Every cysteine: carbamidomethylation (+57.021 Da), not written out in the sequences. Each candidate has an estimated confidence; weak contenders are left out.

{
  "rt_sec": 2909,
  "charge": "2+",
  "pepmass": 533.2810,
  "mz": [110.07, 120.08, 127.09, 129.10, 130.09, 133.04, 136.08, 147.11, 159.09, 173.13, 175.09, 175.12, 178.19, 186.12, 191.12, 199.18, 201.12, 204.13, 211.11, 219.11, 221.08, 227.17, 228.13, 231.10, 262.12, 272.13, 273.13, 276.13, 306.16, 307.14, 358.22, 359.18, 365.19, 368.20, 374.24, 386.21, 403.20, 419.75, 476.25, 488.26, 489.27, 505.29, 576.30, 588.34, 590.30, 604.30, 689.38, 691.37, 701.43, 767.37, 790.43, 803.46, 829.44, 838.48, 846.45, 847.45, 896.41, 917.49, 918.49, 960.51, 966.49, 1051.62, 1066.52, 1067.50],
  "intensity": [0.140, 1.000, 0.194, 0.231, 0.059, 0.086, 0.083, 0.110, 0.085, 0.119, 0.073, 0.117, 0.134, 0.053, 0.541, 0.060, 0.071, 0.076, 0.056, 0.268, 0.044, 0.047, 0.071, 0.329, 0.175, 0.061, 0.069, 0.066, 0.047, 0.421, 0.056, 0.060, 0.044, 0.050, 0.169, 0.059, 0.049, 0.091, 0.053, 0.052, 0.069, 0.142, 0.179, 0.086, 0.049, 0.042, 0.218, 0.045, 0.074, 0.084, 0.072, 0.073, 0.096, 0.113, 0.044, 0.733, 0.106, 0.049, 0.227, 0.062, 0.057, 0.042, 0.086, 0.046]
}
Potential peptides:
* FAGTLSDGLGK, 0.99
PTMs: none | Calculated mass: 1064.5502 Da | Cleavages seen: 8 of 10 | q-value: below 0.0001 | Order taken from the database: S6-D7, G8-L9
Fragment annotation:
immonium F 120.08
y1-H2O 129.10
y1-NH3 130.09
y1 147.11
internal-LS-CO 173.13
y2-H2O 186.12
a2 191.12
internal-LS 201.12
y2 204.13
b2 219.11
internal-GLG 228.13
b3 276.13
y4 374.24
y6 576.30
y7 689.38
y8 790.43
y9-H2O 829.44
y9 847.45
y10 918.49

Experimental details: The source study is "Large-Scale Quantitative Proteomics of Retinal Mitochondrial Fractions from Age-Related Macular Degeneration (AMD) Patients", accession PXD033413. Source organism: Homo sapiens. Experimental condition: material: retinal pigment epithelium, organelle-enriched fraction; clinical group: early AMD (Minnesota Grading System stage 2). Digestion: trypsin. Instrument | Orbitrap Fusion Lumos.